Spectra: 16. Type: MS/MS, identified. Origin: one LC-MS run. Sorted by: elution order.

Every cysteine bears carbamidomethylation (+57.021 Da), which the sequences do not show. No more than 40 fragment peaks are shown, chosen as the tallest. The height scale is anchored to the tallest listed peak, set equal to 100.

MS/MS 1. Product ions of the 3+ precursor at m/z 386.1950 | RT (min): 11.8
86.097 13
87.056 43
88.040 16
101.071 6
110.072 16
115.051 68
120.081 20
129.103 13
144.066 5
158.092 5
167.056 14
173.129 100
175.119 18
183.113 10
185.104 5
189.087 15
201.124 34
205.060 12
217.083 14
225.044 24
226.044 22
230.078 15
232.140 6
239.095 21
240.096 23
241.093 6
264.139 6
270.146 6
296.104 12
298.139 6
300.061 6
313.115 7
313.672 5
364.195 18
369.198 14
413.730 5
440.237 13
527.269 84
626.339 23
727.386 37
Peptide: GGDTVTVSAHGR
Est. probability: 0.99
Error: -0.1 ppm; Bonds covered: 10 of 11; Observed mass: 1155.563 Da
Explained peaks: 173.129 [int TV-CO], 527.269 [y5+], 115.051 [b2+], 87.056 [a2+], 727.386 [y7+], 201.124 [int TV], 626.339 [y6+], 364.195 [y7++], 175.119 [y1+], 110.072 [imm H], 88.040 [imm D], 189.087 [int DT-CO], 230.078 [b3+], 369.198 [y3+], 217.083 [int DT], 440.237 [y4+], 183.113 [int TV-H2O], 313.115 [b4-H2O+], 264.139 [y5++], 232.140 [y2+], 413.730 [y8++], 185.104 [y3++], 313.672 [y6++], 158.092 [y1-NH3+]

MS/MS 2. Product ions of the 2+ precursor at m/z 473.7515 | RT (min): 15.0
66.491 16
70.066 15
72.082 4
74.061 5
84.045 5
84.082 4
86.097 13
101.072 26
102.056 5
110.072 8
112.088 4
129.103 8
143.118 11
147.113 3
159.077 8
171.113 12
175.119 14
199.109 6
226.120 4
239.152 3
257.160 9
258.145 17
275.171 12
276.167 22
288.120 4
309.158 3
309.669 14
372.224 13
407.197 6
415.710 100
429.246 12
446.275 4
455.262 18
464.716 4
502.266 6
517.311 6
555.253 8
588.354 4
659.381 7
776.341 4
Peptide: TGEAAAGITR
Est. probability: 0.99
Error: +0.5 ppm; Bonds covered: 7 of 9; Observed mass: 945.488 Da
Explained peaks: 276.167 [y2+], 175.119 [y1+], 372.224 [y3-NH3+], 86.097 [imm L/I], 429.246 [y4-NH3+], 159.077 [b2+], 659.381 [y7+], 517.311 [y5+], 84.045 [imm E-H2O], 74.061 [a1+], 102.056 [imm E], 588.354 [y6+], 112.088 [imm R-NH3], 288.120 [b3+], 446.275 [y4+]

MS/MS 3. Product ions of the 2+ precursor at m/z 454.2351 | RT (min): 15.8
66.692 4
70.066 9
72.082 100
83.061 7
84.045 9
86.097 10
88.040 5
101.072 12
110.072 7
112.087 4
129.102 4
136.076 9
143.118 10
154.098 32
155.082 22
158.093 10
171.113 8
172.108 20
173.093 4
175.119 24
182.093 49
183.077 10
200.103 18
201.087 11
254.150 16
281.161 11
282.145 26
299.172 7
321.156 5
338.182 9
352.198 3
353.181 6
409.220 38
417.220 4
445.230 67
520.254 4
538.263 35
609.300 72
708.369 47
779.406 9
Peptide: QAVAEAYR
Est. probability: 0.99
Error: -0.3 ppm; Bonds covered: 7 of 7; Observed mass: 906.456 Da
Explained peaks: 72.082 [imm V], 609.300 [y5+], 445.230 [parent-H2O++], 182.093 [b2-H2O+], 708.369 [y6+], 409.220 [y3+], 538.263 [y4+], 282.145 [b3-NH3+], 175.119 [y1+], 172.108 [a2+], 200.103 [b2+], 101.072 [a1+], 281.161 [b3-H2O+], 201.087 [int AE], 158.093 [y1-NH3+], 183.077 [b2-NH3+], 143.118 [int AV-CO], 84.045 [imm E-H2O], 338.182 [y2+], 136.076 [imm Y], 779.406 [y7+], 171.113 [int AV], 299.172 [b3+], 353.181 [b4-NH3+], 321.156 [y2-NH3+], 173.093 [int AE-CO], 520.254 [y4-H2O+], 112.087 [imm R-NH3], 352.198 [b4-H2O+]

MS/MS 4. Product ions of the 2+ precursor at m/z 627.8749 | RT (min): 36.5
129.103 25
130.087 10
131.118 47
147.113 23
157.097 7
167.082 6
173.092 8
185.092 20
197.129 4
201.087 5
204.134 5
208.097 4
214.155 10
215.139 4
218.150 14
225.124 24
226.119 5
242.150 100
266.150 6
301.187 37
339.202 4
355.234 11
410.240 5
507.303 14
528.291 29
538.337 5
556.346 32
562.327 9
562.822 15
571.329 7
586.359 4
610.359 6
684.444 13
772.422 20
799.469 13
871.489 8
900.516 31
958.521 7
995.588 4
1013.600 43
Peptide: LQLTDKPGALAK
Est. probability: 0.99
Error: +0.7 ppm; Bonds covered: 8 of 11; Observed mass: 1253.735 Da
Explained peaks: 242.150 [b2+], 1013.600 [y10+], 556.346 [y6+], 900.516 [y9+], 129.103 [y1-H2O+], 225.124 [b2-NH3+], 147.113 [y1+], 562.822 [y11-NH3++], 507.303 [y10++], 218.150 [y2+], 799.469 [y8+], 684.444 [y7+], 355.234 [b3+], 130.087 [y1-NH3+], 214.155 [a2+], 562.327 [y11-H2O++], 571.329 [y11++], 226.119 [int PGA], 410.240 [int PGALA], 197.129 [int LT-H2O], 215.139 [int LT], 995.588 [y10-H2O+], 339.202 [int PGAL]
Further peaks fit a co-eluting peptide: EAPSVGEATLPGK (2+), giving 201.087 [b2+], 204.134 [y2+], 301.187 [y3+], 586.359 [y6+], 772.422 [y8+], 871.489 [y9+], 958.521 [y10+]

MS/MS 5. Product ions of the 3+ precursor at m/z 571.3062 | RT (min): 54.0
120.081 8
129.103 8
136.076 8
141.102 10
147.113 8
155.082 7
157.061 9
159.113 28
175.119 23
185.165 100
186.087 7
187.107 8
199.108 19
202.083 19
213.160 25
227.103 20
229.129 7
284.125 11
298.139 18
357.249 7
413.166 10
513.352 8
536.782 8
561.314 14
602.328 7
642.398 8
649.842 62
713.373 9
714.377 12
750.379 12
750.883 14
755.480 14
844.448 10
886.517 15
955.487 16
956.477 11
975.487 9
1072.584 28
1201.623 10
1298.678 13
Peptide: VISNPEGEMLERPLK
Est. probability: 0.99
Error: -0.4 ppm; Bonds covered: 10 of 14; Observed mass: 1710.897 Da
Explained peaks: 185.165 [a2+], 649.842 [y11++], 1072.584 [y9+], 213.160 [b2+], 227.103 [int PE], 202.083 [int SN], 199.108 [int PE-CO], 886.517 [y7+], 755.480 [y6+], 750.883 [y13++ isotope], 1298.678 [y11+], 750.379 [y13++], 284.125 [int PEG], 1201.623 [y10+], 413.166 [int PEGE], 642.398 [y5+], 147.113 [y1+], 129.103 [y1-H2O+], 513.352 [y4+], 357.249 [y3+]

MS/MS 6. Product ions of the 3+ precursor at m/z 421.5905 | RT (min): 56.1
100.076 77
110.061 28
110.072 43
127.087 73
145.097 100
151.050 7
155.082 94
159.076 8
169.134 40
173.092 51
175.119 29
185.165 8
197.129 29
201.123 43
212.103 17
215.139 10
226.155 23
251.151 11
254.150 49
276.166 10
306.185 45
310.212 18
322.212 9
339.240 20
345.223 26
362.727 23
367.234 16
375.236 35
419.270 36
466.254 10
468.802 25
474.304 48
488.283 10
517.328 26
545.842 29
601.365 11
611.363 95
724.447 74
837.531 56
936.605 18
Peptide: ATGPVLLHVVTR
Est. probability: 0.99
Error: -0.8 ppm; Bonds covered: 10 of 11; Observed mass: 1261.750 Da
Explained peaks: 145.097 [a2+], 611.363 [y5+], 155.082 [b2-H2O+], 724.447 [y6+], 837.531 [y7+], 173.092 [b2+], 254.150 [int GPV], 474.304 [y4+], 306.185 [y5++], 110.072 [imm H], 201.123 [int VT], 169.134 [int PV-CO], 419.270 [y7++], 375.236 [y3+], 545.842 [y10++], 197.129 [int PV], 175.119 [y1+], 345.223 [y9+++], 517.328 [y9++], 468.802 [y8++], 362.727 [y6++], 936.605 [y8+], 310.212 [int PVL], 212.103 [b3-H2O+], 367.234 [int GPVL], 251.151 [int LH], 276.166 [y2+], 159.076 [int TG]

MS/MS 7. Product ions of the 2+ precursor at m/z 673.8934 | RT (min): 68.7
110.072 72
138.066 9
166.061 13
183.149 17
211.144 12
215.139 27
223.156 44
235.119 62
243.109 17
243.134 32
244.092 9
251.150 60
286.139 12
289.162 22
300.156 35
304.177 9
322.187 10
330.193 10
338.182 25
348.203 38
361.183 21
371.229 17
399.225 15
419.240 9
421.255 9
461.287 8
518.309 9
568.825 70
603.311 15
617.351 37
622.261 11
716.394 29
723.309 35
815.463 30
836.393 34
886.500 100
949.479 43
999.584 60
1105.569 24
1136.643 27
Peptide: IPHLAVIIEERG
Est. probability: 0.99
Error: +0.3 ppm; Bonds covered: 8 of 11; Observed mass: 1345.772 Da
Explained peaks: 886.500 [y8+], 110.072 [imm H], 568.825 [y10++], 235.119 [int PH], 251.150 [int HL], 999.584 [y9+], 223.156 [int HL-CO], 348.203 [b3+], 617.351 [y11++], 243.134 [int IE], 815.463 [y7+], 716.394 [y6+], 215.139 [int IE-CO], 1136.643 [y10+], 361.183 [y3+], 183.149 [a2+], 603.311 [y5+], 211.144 [b2+], 330.193 [b3-H2O+], 322.187 [int HLA], 421.255 [int HLAV], 419.240 [int PHLA], 518.309 [int PHLAV], 461.287 [b4+]

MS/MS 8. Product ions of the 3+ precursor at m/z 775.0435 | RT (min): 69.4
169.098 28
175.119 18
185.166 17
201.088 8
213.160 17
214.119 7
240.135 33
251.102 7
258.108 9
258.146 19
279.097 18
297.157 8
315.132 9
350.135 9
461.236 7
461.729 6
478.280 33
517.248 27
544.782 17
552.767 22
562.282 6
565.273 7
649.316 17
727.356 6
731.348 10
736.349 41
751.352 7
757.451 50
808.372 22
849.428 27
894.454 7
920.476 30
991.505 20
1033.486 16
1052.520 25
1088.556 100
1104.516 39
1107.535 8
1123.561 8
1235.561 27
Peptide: ADLGAHWGPQAMPAALSSTGEQK
Est. probability: 0.99
Error: +1.0 ppm; Bonds covered: 13 of 22; Observed mass: 2322.109 Da
Explained peaks: 1088.556 [y11+], 736.349 [y7+], 1104.516 [b11+], 240.135 [int PAA], 920.476 [y9+], 169.098 [int PA], 1235.561 [b12+], 849.428 [y8+], 517.248 [b10++], 552.767 [b11++], 808.372 [b8+], 991.505 [y10+], 258.146 [y2-NH3+], 649.316 [y6+], 544.782 [y11++], 1033.486 [b10+], 258.108 [int EQ], 315.132 [int GEQ], 297.157 [int PQA], 565.273 [b6+], 461.236 [y4+], 751.352 [b7+], 562.282 [y5+]

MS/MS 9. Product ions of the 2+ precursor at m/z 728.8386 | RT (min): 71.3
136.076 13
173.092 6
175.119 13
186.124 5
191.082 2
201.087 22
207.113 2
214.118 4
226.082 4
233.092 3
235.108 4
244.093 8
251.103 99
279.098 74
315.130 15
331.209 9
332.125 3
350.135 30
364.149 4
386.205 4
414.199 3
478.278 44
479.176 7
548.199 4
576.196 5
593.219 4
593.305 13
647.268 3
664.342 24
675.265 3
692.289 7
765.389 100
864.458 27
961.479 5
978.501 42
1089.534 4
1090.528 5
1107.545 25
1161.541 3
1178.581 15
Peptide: DYAENVTADFGVR
Est. probability: 0.99
Error: -0.3 ppm; Bonds covered: 10 of 12; Observed mass: 1455.663 Da
Explained peaks: 765.389 [y7+], 251.103 [a2+], 279.098 [b2+], 478.278 [y4+], 978.501 [y9+], 350.135 [b3+], 864.458 [y8+], 1107.545 [y10+], 664.342 [y6+], 201.087 [int AE], 1178.581 [y11+], 315.130 [int AEN], 593.305 [y5+], 175.119 [y1+], 136.076 [imm Y], 331.209 [y3+], 244.093 [int EN], 692.289 [b6+], 479.176 [b4+], 173.092 [int TA], 186.124 [int NV-CO], 576.196 [b5-NH3+], 961.479 [y9-NH3+], 235.108 [int YA], 364.149 [int YAE], 593.219 [b5+], 214.118 [int NV], 226.082 [int EN-H2O], 386.205 [int NVTA], 1089.534 [y10-H2O+], 675.265 [b6-NH3+], 414.199 [int AENV], 332.125 [b3-H2O+], 207.113 [int YA-CO]

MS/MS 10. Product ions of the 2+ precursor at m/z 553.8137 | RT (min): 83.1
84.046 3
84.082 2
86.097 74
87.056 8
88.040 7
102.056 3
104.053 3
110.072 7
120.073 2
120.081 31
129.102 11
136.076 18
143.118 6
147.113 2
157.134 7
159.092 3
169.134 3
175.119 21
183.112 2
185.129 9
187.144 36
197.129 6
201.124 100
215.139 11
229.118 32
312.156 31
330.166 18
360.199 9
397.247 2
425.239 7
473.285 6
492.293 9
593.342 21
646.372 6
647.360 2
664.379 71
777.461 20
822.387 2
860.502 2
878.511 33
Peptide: DITIATAFVR
Est. probability: 0.99
Error: -0.3 ppm; Bonds covered: 6 of 9; Observed mass: 1105.613 Da
Explained peaks: 201.124 [a2+], 86.097 [imm L/I], 664.379 [y6+], 187.144 [int IT-CO], 878.511 [y8+], 229.118 [b2+], 312.156 [b3-H2O+], 120.081 [imm F], 175.119 [y1+], 593.342 [y5+], 777.461 [y7+], 330.166 [b3+], 215.139 [int IT], 185.129 [int IA], 492.293 [y4+], 88.040 [a1+], 425.239 [b4-H2O+], 157.134 [int IA-CO], 197.129 [int IT-H2O], 646.372 [y6-H2O+], 860.502 [y8-H2O+]

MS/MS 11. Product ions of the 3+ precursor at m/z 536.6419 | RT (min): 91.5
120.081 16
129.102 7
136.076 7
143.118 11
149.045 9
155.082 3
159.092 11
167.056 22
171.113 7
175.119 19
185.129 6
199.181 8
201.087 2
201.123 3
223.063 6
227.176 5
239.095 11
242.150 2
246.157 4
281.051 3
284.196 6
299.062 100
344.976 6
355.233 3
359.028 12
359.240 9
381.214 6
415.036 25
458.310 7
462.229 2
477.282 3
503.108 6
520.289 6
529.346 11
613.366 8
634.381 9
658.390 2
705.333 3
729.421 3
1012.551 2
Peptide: GLLALQGPEAEAVLAR
Est. probability: 0.99
Error: -0.2 ppm; Bonds covered: 11 of 15; Observed mass: 1606.904 Da
Explained peaks: 175.119 [y1+], 529.346 [y5+], 143.118 [a2+], 359.240 [y3+], 171.113 [b2+], 458.310 [y4+], 284.196 [b3+], 246.157 [y2+], 355.233 [b4+], 729.421 [y7+], 658.390 [y6+], 1012.551 [y10+]

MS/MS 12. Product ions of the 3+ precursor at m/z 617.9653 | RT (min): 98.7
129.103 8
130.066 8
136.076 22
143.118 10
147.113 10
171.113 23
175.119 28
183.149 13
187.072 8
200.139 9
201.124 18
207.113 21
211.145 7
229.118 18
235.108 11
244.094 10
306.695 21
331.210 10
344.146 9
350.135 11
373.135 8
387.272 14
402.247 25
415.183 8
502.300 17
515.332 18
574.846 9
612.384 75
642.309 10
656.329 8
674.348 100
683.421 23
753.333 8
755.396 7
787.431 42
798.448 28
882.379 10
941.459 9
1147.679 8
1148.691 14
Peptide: YADVEMENLIGDDVLR
Est. probability: 0.90
Error: +1.1 ppm; Bonds covered: 7 of 15; Observed mass: 1850.874 Da
Explained peaks: 674.348 [y6+], 787.431 [y7+], 175.119 [y1+], 136.076 [imm Y], 207.113 [a2+], 502.300 [y4+], 387.272 [y3+], 350.135 [b3+], 235.108 [b2+], 344.146 [int DVE], 415.183 [int ADVE]
Further peaks fit a co-eluting peptide: VAVDQELADLDAPLAGVR (3+), giving 171.113 [b2+], 331.210 [y3+], 402.247 [y4+], 515.332 [y5+], 612.384 [y6+], 642.309 [b6+], 683.421 [y7+], 755.396 [b7+], 798.448 [y8+], 941.459 [b9+]

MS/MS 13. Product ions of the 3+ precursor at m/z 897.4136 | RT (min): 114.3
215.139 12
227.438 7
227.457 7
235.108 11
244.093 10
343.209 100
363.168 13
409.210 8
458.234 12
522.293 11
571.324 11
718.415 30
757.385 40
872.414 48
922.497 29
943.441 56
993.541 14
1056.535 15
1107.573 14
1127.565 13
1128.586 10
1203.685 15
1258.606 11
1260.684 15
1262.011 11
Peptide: DKDGAMQIDDETLMALADGELDPAR
Est. probability: 0.90
Error: -0.8 ppm; Bonds covered: 9 of 24; Observed mass: 2689.219 Da
Explained peaks: 343.209 [y3+], 943.441 [y9+], 872.414 [y8+], 757.385 [y7+], 1056.535 [y10+], 1127.565 [y11+], 458.234 [y4+], 215.139 [int TL], 571.324 [y5+], 235.108 [b5-H2O++], 1258.606 [y12+], 244.093 [int DGA]

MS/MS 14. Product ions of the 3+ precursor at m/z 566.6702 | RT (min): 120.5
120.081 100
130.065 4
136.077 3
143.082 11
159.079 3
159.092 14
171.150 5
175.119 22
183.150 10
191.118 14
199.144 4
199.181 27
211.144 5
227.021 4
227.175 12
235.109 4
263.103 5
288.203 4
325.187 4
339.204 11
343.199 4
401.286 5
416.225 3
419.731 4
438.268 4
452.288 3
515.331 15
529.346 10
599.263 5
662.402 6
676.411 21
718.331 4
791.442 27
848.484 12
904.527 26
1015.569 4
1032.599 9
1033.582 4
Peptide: LIGATPLQIDFQLIR
Est. probability: 0.99
Error: +0.7 ppm; Bonds covered: 8 of 14; Observed mass: 1696.989 Da
Explained peaks: 120.081 [imm F], 199.181 [a2+], 791.442 [y6+], 904.527 [y7+], 175.119 [y1+], 676.411 [y5+], 227.175 [b2+], 339.204 [int PLQ], 183.150 [int PL-CO], 529.346 [y4+], 263.103 [int DF], 211.144 [int PL], 401.286 [y3+], 288.203 [y2+], 438.268 [b5-H2O+], 343.199 [int IGAT], 235.109 [int DF-CO], 452.288 [int PLQI]

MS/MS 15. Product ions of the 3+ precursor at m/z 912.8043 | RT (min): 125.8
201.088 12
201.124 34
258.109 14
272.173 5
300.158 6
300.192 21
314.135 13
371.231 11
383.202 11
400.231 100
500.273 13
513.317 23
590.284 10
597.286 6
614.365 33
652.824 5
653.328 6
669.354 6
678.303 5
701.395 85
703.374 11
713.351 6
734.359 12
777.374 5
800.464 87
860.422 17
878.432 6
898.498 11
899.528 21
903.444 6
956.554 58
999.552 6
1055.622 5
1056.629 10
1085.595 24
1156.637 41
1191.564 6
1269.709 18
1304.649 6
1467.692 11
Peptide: TVVAESGSFPTDLYIAEGVVSTLPGAR
Est. probability: 0.99
Error: -3.9 ppm; Bonds covered: 17 of 26; Observed mass: 2735.391 Da
Explained peaks: 400.231 [y4+], 800.464 [y8+], 701.395 [y7+], 956.554 [y10+], 1156.637 [y12+], 201.124 [b2+], 614.365 [y6+], 1085.595 [y11+], 513.317 [y5+], 300.192 [b3+], 899.528 [y9+], 1269.709 [y13+], 860.422 [b9-H2O+], 258.109 [int AEG], 500.273 [b5+], 314.135 [int PTD], 201.088 [int AE], 371.231 [b4+], 383.202 [y4-NH3+], 1467.692 [b14+], 590.284 [int PTDLY], 300.158 [int VAE], 1191.564 [b12+], 1304.649 [b13+], 713.351 [b8-H2O+], 878.432 [b9+]

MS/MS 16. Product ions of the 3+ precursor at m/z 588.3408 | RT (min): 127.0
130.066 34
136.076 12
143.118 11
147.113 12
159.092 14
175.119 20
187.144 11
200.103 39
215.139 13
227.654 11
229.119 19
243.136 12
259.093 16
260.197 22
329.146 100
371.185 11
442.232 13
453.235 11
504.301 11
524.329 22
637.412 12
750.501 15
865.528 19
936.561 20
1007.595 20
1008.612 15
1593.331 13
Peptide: ATLEEVLAADLILHVR
Est. probability: 0.90
Error: +1.0 ppm; Bonds covered: 7 of 15; Observed mass: 1762.001 Da
Explained peaks: 524.329 [y4+], 175.119 [y1+], 1007.595 [y9+], 936.561 [y8+], 865.528 [y7+], 750.501 [y6+], 637.412 [y5+], 504.301 [y9++]

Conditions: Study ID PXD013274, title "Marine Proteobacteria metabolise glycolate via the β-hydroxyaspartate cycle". Sample organism: Paracoccus denitrificans PD1222. Proteolysis was carried out with trypsin. What were the spectra measured on? Q Exactive.